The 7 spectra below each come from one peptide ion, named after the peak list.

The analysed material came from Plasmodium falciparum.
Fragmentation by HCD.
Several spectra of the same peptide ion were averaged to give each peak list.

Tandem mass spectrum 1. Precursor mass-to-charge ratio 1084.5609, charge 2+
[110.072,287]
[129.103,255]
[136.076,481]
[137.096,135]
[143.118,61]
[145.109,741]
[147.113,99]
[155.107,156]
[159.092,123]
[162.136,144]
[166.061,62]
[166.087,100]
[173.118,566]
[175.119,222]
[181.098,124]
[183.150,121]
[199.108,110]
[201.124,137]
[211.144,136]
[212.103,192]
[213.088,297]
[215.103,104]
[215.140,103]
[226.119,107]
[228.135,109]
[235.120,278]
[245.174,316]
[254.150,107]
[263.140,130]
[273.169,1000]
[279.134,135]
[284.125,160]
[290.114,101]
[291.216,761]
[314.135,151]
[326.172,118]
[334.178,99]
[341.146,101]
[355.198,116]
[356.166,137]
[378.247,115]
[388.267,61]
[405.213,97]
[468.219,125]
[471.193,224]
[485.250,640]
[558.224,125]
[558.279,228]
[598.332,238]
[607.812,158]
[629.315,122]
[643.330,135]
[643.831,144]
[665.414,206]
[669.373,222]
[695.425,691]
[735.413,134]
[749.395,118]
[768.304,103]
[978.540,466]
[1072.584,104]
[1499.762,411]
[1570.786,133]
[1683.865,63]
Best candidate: [iTRAQ4plex]-QPDIAPSNEVYDFIIFR [strong, 90%]
Calculated mass: 2167.1072 Da | Intensity explained: 41%
Peaks accounted for:
[110.072,287] (?)
[129.103,255] (?)
[136.076,481] (Y immonium)
[137.096,135] (?)
[143.118,61] (?)
[145.109,741] (intact tag)
[147.113,99] (?)
[155.107,156] (?)
[159.092,123] (?)
[162.136,144] (?)
[166.061,62] (?)
[166.087,100] (?)
[173.118,566] (?)
[175.119,222] (y1)
[181.098,124] (?)
[183.150,121] (?)
[199.108,110] (?)
[201.124,137] (?)
[211.144,136] (?)
[212.103,192] (?)
[213.088,297] (?)
[215.103,104] (?)
[215.140,103] (?)
[226.119,107] (?)
[228.135,109] (?)
[235.120,278] (?)
[245.174,316] (a1)
[254.150,107] (?)
[263.140,130] (?)
[273.169,1000] (b1)
[279.134,135] (?)
[284.125,160] (?)
[290.114,101] (?)
[291.216,761] (?)
[314.135,151] (?)
[326.172,118] (internal PDI)
[334.178,99] (?)
[341.146,101] (?)
[355.198,116] (?)
[356.166,137] (?)
[378.247,115] (?)
[388.267,61] (?)
[405.213,97] (?)
[468.219,125] (b3-NH3)
[471.193,224] (?)
[485.250,640] (b3)
[558.224,125] (?)
[558.279,228] (?)
[598.332,238] (b4)
[607.812,158] (?)
[629.315,122] (?)
[643.330,135] (?)
[643.831,144] (?)
[665.414,206] (?)
[669.373,222] (b5)
[695.425,691] (y5)
[735.413,134] (?)
[749.395,118] (b6-NH3)
[768.304,103] (?)
[978.540,466] (?)
[1072.584,104] (y8)
[1499.762,411] (y12)
[1570.786,133] (y13)
[1683.865,63] (y14)

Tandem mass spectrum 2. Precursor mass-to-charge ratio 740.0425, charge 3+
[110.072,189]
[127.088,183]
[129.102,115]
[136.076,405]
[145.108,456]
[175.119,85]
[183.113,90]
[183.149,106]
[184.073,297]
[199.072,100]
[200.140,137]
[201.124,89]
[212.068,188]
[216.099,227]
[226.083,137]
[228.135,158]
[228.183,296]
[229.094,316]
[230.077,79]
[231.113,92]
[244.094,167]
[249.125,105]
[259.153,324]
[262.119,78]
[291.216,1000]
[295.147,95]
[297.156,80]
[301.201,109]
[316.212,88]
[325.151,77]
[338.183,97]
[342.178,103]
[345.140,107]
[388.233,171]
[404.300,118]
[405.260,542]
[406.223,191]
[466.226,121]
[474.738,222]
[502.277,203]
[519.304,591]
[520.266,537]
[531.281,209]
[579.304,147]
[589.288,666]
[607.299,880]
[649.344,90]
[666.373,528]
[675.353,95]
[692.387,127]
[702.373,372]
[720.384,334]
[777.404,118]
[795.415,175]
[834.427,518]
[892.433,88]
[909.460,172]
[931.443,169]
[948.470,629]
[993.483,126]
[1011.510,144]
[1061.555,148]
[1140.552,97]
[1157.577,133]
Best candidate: [iTRAQ4plex]-NFNSINNLFTNEFNNK[iTRAQ4plex] [very strong, 99%]
Calculated mass: 2217.1058 Da | Intensity explained: 76%
Peaks accounted for:
[110.072,189] (?)
[127.088,183] (?)
[129.102,115] (?)
[136.076,405] (?)
[145.108,456] (intact tag)
[175.119,85] (?)
[183.113,90] (internal SI-H2O)
[183.149,106] (?)
[184.073,297] (?)
[199.072,100] (?)
[200.140,137] (internal IN-CO)
[201.124,89] (internal SI)
[212.068,188] (?)
[216.099,227] (internal TN)
[226.083,137] (internal NE-H2O)
[228.135,158] (internal IN)
[228.183,296] (?)
[229.094,316] (internal NN)
[230.077,79] (?)
[231.113,92] (internal FT-H2O)
[244.094,167] (internal NE)
[249.125,105] (internal FT)
[259.153,324] (b1)
[262.119,78] (internal FN)
[291.216,1000] (y1)
[295.147,95] (?)
[297.156,80] (?)
[301.201,109] (?)
[316.212,88] (?)
[325.151,77] (?)
[338.183,97] (?)
[342.178,103] (internal INN)
[345.140,107] (internal TNE)
[388.233,171] (y2-NH3)
[404.300,118] (?)
[405.260,542] (y2)
[406.223,191] (b2)
[466.226,121] (?)
[474.738,222] (?)
[502.277,203] (y3-NH3)
[519.304,591] (y3)
[520.266,537] (b3)
[531.281,209] (?)
[579.304,147] (a4)
[589.288,666] (b4-H2O)
[607.299,880] (b4)
[649.344,90] (y4-NH3)
[666.373,528] (y4)
[675.353,95] (?)
[692.387,127] (a5)
[702.373,372] (b5-H2O)
[720.384,334] (b5)
[777.404,118] (y5-H2O)
[795.415,175] (y5)
[834.427,518] (b6)
[892.433,88] (y6-NH3)
[909.460,172] (y6)
[931.443,169] (b7-NH3)
[948.470,629] (b7)
[993.483,126] (y7-NH3)
[1011.510,144] (?)
[1061.555,148] (b8)
[1140.552,97] (y8-NH3)
[1157.577,133] (y8)

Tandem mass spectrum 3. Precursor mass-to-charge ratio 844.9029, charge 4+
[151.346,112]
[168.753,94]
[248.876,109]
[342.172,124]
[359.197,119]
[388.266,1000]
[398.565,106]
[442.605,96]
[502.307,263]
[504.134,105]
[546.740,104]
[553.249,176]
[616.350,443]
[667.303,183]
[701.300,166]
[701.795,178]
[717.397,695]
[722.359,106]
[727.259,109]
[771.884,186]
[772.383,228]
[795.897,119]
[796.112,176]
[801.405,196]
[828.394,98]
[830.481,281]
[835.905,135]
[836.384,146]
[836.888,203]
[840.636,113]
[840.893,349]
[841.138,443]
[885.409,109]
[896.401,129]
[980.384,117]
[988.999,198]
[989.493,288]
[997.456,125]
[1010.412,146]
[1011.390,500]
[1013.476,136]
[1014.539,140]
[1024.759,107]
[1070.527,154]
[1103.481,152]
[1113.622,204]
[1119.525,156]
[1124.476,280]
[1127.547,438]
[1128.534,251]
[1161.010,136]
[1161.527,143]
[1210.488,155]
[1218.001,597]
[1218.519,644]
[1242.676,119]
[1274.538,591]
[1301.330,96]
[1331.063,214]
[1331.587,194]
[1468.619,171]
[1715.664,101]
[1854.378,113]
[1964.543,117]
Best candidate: [iTRAQ4plex]-NMYNNNDINYC[Carbamidomethyl]ENK[iTRAQ4plex]NEDIITNNPK[iTRAQ4plex] [strong, 90%]
Calculated mass: 3375.5825 Da | Intensity explained: 38%
Peaks accounted for:
[151.346,112] (?)
[168.753,94] (?)
[248.876,109] (?)
[342.172,124] (?)
[359.197,119] (y5 2+)
[388.266,1000] (y2)
[398.565,106] (?)
[442.605,96] (?)
[502.307,263] (y3)
[504.134,105] (?)
[546.740,104] (?)
[553.249,176] (b3)
[616.350,443] (y4)
[667.303,183] (b4)
[701.300,166] (?)
[701.795,178] (?)
[717.397,695] (y5)
[722.359,106] (?)
[727.259,109] (?)
[771.884,186] (?)
[772.383,228] (?)
[795.897,119] (?)
[796.112,176] (?)
[801.405,196] (?)
[828.394,98] (?)
[830.481,281] (y6)
[835.905,135] (?)
[836.384,146] (?)
[836.888,203] (?)
[840.636,113] (parent-NH3 4+)
[840.893,349] (parent-NH3 4+ isotope)
[841.138,443] (parent-NH3 4+ 2nd isotope)
[885.409,109] (?)
[896.401,129] (?)
[980.384,117] (?)
[988.999,198] (y14 2+)
[989.493,288] (y14 2+ isotope)
[997.456,125] (?)
[1010.412,146] (b7)
[1011.390,500] (?)
[1013.476,136] (?)
[1014.539,140] (?)
[1024.759,107] (?)
[1070.527,154] (y15 2+)
[1103.481,152] (?)
[1113.622,204] (?)
[1119.525,156] (?)
[1124.476,280] (?)
[1127.547,438] (y16 2+)
[1128.534,251] (?)
[1161.010,136] (?)
[1161.527,143] (?)
[1210.488,155] (?)
[1218.001,597] (?)
[1218.519,644] (?)
[1242.676,119] (?)
[1274.538,591] (?)
[1301.330,96] (?)
[1331.063,214] (?)
[1331.587,194] (?)
[1468.619,171] (?)
[1715.664,101] (?)
[1854.378,113] (?)
[1964.543,117] (?)

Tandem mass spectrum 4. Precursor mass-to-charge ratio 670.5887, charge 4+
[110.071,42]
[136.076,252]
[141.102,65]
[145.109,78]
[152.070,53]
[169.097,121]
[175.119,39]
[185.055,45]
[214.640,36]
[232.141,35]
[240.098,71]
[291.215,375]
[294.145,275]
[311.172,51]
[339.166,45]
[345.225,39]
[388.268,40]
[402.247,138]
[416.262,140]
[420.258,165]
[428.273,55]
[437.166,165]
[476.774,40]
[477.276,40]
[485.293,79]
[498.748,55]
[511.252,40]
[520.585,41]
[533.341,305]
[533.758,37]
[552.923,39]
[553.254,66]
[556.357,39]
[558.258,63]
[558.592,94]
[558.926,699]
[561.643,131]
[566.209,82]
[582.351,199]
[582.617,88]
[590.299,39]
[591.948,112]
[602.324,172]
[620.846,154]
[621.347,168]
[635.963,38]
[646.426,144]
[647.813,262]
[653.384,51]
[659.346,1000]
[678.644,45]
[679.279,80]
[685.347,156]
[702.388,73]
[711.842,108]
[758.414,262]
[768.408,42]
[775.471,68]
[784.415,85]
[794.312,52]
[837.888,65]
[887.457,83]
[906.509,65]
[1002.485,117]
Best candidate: [iTRAQ4plex]-SMNSDDK[iTRAQ4plex]IDQHDVMEILEK[iTRAQ4plex] [very strong, 99%]
Calculated mass: 2678.3257 Da | Intensity explained: 37%
Peaks accounted for:
[110.071,42] (H immonium)
[136.076,252] (?)
[141.102,65] (?)
[145.109,78] (intact tag)
[152.070,53] (?)
[169.097,121] (?)
[175.119,39] (?)
[185.055,45] (?)
[214.640,36] (?)
[232.141,35] (b1)
[240.098,71] (?)
[291.215,375] (y1)
[294.145,275] (?)
[311.172,51] (?)
[339.166,45] (?)
[345.225,39] (?)
[388.268,40] (?)
[402.247,138] (y2-H2O)
[416.262,140] (?)
[420.258,165] (y2)
[428.273,55] (?)
[437.166,165] (?)
[476.774,40] (?)
[477.276,40] (?)
[485.293,79] (?)
[498.748,55] (?)
[511.252,40] (?)
[520.585,41] (b11 3+)
[533.341,305] (y3)
[533.758,37] (b7 2+)
[552.923,39] (?)
[553.254,66] (?)
[556.357,39] (?)
[558.258,63] (?)
[558.592,94] (?)
[558.926,699] (b12 3+)
[561.643,131] (?)
[566.209,82] (?)
[582.351,199] (?)
[582.617,88] (?)
[590.299,39] (b8 2+)
[591.948,112] (b13 3+)
[602.324,172] (?)
[620.846,154] (?)
[621.347,168] (?)
[635.963,38] (?)
[646.426,144] (y4)
[647.813,262] (b9 2+)
[653.384,51] (?)
[659.346,1000] (?)
[678.644,45] (b15 3+)
[679.279,80] (b5)
[685.347,156] (?)
[702.388,73] (?)
[711.842,108] (b10 2+)
[758.414,262] (?)
[768.408,42] (?)
[775.471,68] (y5)
[784.415,85] (?)
[794.312,52] (b6)
[837.888,65] (b12 2+)
[887.457,83] (?)
[906.509,65] (y6)
[1002.485,117] (?)

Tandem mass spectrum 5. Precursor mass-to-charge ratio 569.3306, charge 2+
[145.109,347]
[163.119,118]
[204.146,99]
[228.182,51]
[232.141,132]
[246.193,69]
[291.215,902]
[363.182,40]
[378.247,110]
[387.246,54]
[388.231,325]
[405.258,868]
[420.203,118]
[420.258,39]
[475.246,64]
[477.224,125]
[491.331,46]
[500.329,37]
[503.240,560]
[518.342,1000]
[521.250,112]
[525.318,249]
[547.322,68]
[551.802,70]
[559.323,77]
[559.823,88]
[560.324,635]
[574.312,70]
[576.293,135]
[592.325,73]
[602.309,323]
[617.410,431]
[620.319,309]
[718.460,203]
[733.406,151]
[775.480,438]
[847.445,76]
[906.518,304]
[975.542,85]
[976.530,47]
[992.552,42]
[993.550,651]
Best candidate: [iTRAQ4plex]-SMGTVINK[iTRAQ4plex] [very strong, 99%]
Calculated mass: 1136.6467 Da | Intensity explained: 74%
Peaks accounted for:
[145.109,347] (intact tag)
[163.119,118] (?)
[204.146,99] (a1)
[228.182,51] (?)
[232.141,132] (b1)
[246.193,69] (?)
[291.215,902] (y1)
[363.182,40] (b2)
[378.247,110] (?)
[387.246,54] (y2-H2O)
[388.231,325] (?)
[405.258,868] (y2)
[420.203,118] (b3)
[420.258,39] (?)
[475.246,64] (?)
[477.224,125] (?)
[491.331,46] (?)
[500.329,37] (y3-H2O)
[503.240,560] (b4-H2O)
[518.342,1000] (y3)
[521.250,112] (b4)
[525.318,249] (?)
[547.322,68] (?)
[551.802,70] (?)
[559.323,77] (?)
[559.823,88] (?)
[560.324,635] (parent-H2O 2+)
[574.312,70] (?)
[576.293,135] (?)
[592.325,73] (a5)
[602.309,323] (b5-H2O)
[617.410,431] (y4)
[620.319,309] (b5)
[718.460,203] (y5)
[733.406,151] (b6)
[775.480,438] (y6)
[847.445,76] (b7)
[906.518,304] (y7)
[975.542,85] (?)
[976.530,47] (?)
[992.552,42] (?)
[993.550,651] (?)

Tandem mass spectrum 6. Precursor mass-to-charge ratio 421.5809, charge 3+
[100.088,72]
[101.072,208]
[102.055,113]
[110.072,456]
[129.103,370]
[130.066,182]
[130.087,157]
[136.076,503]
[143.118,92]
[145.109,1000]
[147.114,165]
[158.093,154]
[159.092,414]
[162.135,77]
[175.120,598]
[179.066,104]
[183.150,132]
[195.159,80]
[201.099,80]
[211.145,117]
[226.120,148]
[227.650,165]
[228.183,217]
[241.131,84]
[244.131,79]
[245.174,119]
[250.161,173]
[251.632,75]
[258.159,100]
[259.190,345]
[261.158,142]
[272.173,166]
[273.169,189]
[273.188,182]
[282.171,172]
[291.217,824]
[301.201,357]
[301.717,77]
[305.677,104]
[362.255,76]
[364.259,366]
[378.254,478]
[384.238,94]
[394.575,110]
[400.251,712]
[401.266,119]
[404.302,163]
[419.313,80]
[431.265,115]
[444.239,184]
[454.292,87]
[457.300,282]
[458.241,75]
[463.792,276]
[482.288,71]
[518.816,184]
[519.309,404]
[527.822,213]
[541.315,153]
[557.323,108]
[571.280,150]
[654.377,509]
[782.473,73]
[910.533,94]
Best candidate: [iTRAQ4plex]-QK[iTRAQ4plex]PLWM[Oxidation]R [strong, 90%]; [iTRAQ4plex]-QK[iTRAQ4plex]PLW[Oxidation]MR [very weak, 10%]
The site of the modification is ambiguous.
Calculated mass: 1261.7209 Da | Intensity explained: 35%
Peaks accounted for, assuming the first:
[100.088,72] (?)
[101.072,208] (Q immonium)
[102.055,113] (?)
[110.072,456] (?)
[129.103,370] (?)
[130.066,182] (?)
[130.087,157] (?)
[136.076,503] (?)
[143.118,92] (?)
[145.109,1000] (intact tag)
[147.114,165] (?)
[158.093,154] (y1-NH3)
[159.092,414] (W immonium)
[162.135,77] (?)
[175.120,598] (y1)
[179.066,104] (?)
[183.150,132] (?)
[195.159,80] (?)
[201.099,80] (?)
[211.145,117] (?)
[226.120,148] (?)
[227.650,165] (?)
[228.183,217] (?)
[241.131,84] (?)
[244.131,79] (?)
[245.174,119] (a1)
[250.161,173] (?)
[251.632,75] (?)
[258.159,100] (y2-CH4SO)
[259.190,345] (?)
[261.158,142] (?)
[272.173,166] (?)
[273.169,189] (b1)
[273.188,182] (b2 2+)
[282.171,172] (?)
[291.217,824] (?)
[301.201,357] (?)
[301.717,77] (?)
[305.677,104] (?)
[362.255,76] (?)
[364.259,366] (?)
[378.254,478] (b4 2+)
[384.238,94] (?)
[394.575,110] (?)
[400.251,712] (parent-CH4SO 3+)
[401.266,119] (?)
[404.302,163] (?)
[419.313,80] (?)
[431.265,115] (?)
[444.239,184] (y3-CH4SO)
[454.292,87] (?)
[457.300,282] (?)
[458.241,75] (?)
[463.792,276] (?)
[482.288,71] (?)
[518.816,184] (?)
[519.309,404] (?)
[527.822,213] (?)
[541.315,153] (?)
[557.323,108] (y4-CH4SO)
[571.280,150] (?)
[654.377,509] (y5-CH4SO)
[782.473,73] (?)
[910.533,94] (?)

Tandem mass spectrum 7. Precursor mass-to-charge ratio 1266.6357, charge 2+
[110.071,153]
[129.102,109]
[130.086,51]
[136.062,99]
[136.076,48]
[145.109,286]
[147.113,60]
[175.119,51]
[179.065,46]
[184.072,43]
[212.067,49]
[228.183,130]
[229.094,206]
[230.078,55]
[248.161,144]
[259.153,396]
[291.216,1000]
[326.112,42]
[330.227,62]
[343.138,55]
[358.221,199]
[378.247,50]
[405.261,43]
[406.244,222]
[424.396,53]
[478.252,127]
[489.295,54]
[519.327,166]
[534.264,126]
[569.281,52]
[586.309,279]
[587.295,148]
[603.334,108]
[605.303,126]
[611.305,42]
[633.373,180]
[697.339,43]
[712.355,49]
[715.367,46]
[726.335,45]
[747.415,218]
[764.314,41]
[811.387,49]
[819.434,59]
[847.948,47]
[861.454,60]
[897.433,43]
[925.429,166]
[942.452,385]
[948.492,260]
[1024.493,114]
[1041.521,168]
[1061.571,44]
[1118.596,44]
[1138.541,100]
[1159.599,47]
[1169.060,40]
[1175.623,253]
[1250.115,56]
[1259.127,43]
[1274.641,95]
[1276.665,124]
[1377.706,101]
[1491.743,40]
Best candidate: [iTRAQ4plex]-NVNNQNNVNTTGGLSNNNLDK[iTRAQ4plex] [very strong, 99%]
Calculated mass: 2531.2568 Da | Intensity explained: 67%
Peaks accounted for:
[110.071,153] (?)
[129.102,109] (?)
[130.086,51] (?)
[136.062,99] (?)
[136.076,48] (?)
[145.109,286] (intact tag)
[147.113,60] (?)
[175.119,51] (?)
[179.065,46] (?)
[184.072,43] (?)
[212.067,49] (?)
[228.183,130] (?)
[229.094,206] (internal NN)
[230.078,55] (?)
[248.161,144] (?)
[259.153,396] (b1)
[291.216,1000] (y1)
[326.112,42] (?)
[330.227,62] (a2)
[343.138,55] (internal NNN)
[358.221,199] (b2)
[378.247,50] (?)
[405.261,43] (?)
[406.244,222] (y2)
[424.396,53] (?)
[478.252,127] (?)
[489.295,54] (?)
[519.327,166] (y3)
[534.264,126] (?)
[569.281,52] (b4-NH3)
[586.309,279] (b4)
[587.295,148] (?)
[603.334,108] (?)
[605.303,126] (?)
[611.305,42] (?)
[633.373,180] (y4)
[697.339,43] (b5-NH3)
[712.355,49] (?)
[715.367,46] (?)
[726.335,45] (?)
[747.415,218] (y5)
[764.314,41] (?)
[811.387,49] (b6-NH3)
[819.434,59] (?)
[847.948,47] (?)
[861.454,60] (y6)
[897.433,43] (?)
[925.429,166] (b7-NH3)
[942.452,385] (b7)
[948.492,260] (y7)
[1024.493,114] (b8-NH3)
[1041.521,168] (b8)
[1061.571,44] (y8)
[1118.596,44] (y9)
[1138.541,100] (b9-NH3)
[1159.599,47] (?)
[1169.060,40] (?)
[1175.623,253] (y10)
[1250.115,56] (?)
[1259.127,43] (?)
[1274.641,95] (?)
[1276.665,124] (y11)
[1377.706,101] (y12)
[1491.743,40] (y13)